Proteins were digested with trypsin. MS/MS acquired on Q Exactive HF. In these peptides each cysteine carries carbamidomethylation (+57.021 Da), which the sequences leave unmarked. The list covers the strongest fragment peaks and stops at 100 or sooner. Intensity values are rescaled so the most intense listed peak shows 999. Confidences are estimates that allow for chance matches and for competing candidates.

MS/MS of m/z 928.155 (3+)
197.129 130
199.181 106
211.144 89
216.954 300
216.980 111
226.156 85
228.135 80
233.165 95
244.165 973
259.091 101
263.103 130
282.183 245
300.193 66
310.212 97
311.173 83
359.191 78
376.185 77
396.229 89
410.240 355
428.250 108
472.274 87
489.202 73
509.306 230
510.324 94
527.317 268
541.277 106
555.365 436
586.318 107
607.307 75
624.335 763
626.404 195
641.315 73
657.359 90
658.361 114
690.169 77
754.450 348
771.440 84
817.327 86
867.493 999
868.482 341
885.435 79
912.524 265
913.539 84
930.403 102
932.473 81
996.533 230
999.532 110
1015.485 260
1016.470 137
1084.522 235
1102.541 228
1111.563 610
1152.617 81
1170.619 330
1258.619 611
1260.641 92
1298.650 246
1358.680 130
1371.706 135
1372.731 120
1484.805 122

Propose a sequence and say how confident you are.
VSLAGVMIDESPVLLFDEPLANLDPK
Certainty: 0.99

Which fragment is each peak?
- 197.129: int. PV
- 211.144: int. PL
- 226.156: y2-H2O
- 228.135: int. NL
- 244.165: y2
- 263.103: int. FD
- 282.183: b3-H2O
- 300.193: b3
- 310.212: int. PVL
- 359.191: y3
- 376.185: int. LFD
- 410.240: b5-H2O
- 428.250: b5
- 472.274: y4
- 489.202: int. MIDE
- 509.306: b6-H2O
- 527.317: b6
- 586.318: y5
- 624.335: int. PLANLD
- 657.359: y6
- 658.361: b7
- 771.440: b8
- 867.493: y8
- 996.533: y9
- 1084.522: b11-H2O
- 1102.541: b11
- 1111.563: y10
- 1258.619: y11
- 1298.650: b13
- 1371.706: y12
- 1484.805: y13
Probable co-eluting peptide: AAEESEEALTEALTGADMVFITAGMGGGSGTGAAPVIAR (4+, m/z 927.94): y8 754.450, y10 912.524, b9 930.403, y14 1170.619, y16 1358.680